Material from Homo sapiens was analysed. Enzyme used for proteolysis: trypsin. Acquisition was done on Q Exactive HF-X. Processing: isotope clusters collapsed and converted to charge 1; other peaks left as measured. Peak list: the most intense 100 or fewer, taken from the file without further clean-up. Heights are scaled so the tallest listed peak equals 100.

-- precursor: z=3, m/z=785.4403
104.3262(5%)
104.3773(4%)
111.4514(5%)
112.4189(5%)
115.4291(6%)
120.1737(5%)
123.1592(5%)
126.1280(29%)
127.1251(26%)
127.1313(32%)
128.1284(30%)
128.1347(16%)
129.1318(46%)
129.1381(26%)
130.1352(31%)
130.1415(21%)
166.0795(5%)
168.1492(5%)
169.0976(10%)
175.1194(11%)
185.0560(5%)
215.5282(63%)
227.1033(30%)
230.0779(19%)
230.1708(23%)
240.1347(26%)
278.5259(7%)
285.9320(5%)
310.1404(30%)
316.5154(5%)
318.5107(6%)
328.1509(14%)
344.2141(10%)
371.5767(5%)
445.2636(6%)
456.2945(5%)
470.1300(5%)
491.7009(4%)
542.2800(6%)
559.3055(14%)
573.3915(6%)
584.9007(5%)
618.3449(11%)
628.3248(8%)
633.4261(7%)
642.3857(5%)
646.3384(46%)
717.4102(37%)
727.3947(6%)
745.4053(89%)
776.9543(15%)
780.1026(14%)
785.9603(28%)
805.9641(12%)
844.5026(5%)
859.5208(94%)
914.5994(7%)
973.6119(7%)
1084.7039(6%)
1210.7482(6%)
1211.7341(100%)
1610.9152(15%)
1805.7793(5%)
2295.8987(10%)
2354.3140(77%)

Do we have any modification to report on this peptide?
Yes. Modification entry: a TMT 6/10/11-plex tag on the N-terminus and a TMT 6/10/11-plex tag on K17.

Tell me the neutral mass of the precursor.
The value is 2353.299 Da, the product of (m/z − 1.00728) and 3.

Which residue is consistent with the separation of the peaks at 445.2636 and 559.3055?
For a gap of 114.0419, the match is asparagine (N), with residue mass 114.0429.

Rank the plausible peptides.
[+229.1629]-NTNSVPETAPAAIPETK[+229.1629]R
Confidence: 99%

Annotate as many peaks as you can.
1211.73 (y9); 859.52 (y5); 745.41 (b5); 2354.31 (parent); 129.13 (tag reporter); 646.34 (b4); 717.41 (a5); 127.13 (tag reporter); 130.14 (tag reporter); 227.10 (int(PE)); 128.13 (tag reporter); 310.14 (int(PET-H2O)); 126.13 (tag reporter); 240.13 (int(APA)); 127.13 (tag reporter); 129.14 (tag reporter); 230.17 (whole tag); 130.14 (tag reporter); 128.13 (tag reporter); 559.31 (b3); 328.15 (int(PET)); 175.12 (y1); 618.34 (a4); 169.10 (int(AP)); 344.21 (b1); 628.32 (b4-H2O); 633.43 (y3); 542.28 (b3-NH3); 727.39 (b5-H2O); 445.26 (b2)